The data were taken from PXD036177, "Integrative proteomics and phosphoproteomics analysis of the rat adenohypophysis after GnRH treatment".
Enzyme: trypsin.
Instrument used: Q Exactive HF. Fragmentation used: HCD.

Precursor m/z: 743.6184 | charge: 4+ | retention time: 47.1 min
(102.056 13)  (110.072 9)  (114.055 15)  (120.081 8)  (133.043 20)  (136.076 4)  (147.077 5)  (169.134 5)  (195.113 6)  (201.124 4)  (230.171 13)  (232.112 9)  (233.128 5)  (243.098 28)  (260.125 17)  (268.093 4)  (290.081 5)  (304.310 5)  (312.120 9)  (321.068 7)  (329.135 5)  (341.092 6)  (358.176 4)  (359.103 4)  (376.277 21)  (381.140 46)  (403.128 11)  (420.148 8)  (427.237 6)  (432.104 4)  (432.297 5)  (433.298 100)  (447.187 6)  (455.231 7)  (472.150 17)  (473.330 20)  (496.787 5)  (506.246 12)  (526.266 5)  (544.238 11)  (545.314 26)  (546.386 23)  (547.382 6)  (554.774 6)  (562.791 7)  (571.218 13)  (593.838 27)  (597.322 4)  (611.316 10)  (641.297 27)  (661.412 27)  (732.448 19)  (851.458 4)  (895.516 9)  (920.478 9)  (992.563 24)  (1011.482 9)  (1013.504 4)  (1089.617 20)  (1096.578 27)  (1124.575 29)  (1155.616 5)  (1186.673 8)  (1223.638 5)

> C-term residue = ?
K = lysine.

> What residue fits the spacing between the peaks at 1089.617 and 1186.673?
Subtraction gives 97.056, which matches the residue mass of proline (P) (97.053).

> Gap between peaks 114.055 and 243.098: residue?
A residue mass of 129.043, that of glutamate (E), matches the observed gap of 129.043.

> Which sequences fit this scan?
[Acetyl]-AEC[Carbamidomethyl]C[Carbamidomethyl]VPVC[Carbamidomethyl]QRPIC[Carbamidomethyl]IPPPYADLGK[TMT6plex]
Probability: 0.99

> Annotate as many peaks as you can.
{"y1": 376.277, "y2": 433.298, "y3": 546.386, "y4": 661.412, "y5": 732.448, "y6": 895.516, "y7": 992.563, "y7^2+": 496.787, "y8": 1089.617, "y8^2+": 545.314, "y9": 1186.673, "y9^2+": 593.838, "y18^2+": 1155.616, "b1": 114.055, "b2": 243.098, "b3": 403.128, "int. PP": 195.113, "int. EC[Carbamidomethyl]": 290.081, "int. C[Carbamidomethyl]C[Carbamidomethyl]": 321.068, "int. PPY": 358.176, "int. PYAD": 447.187, "int. PPPY": 455.231, "int. PPPYA": 526.266, "int. PPYAD": 544.238, "int. PPPYAD": 641.297, "imm(E)": 102.056, "imm(C(cam))": 133.043, "imm(Y)": 136.076, "intact tag": 230.171}